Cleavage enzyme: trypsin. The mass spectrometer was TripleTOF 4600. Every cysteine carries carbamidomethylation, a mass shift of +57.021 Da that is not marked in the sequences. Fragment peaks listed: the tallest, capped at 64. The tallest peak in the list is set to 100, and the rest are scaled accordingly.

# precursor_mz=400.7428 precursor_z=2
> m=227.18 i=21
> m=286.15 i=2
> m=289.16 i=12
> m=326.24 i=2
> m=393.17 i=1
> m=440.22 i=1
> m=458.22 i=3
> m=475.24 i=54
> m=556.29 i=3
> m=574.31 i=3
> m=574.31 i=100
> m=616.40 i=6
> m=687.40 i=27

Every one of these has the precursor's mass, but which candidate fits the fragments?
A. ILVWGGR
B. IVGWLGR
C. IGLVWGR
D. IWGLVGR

A, i.e. ILVWGGR.

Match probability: 99%
Peak annotations: b2 = 227.18, y3 = 289.16, y4-NH3 = 458.22, y4 = 475.24, y5 = 574.31, y6 = 687.40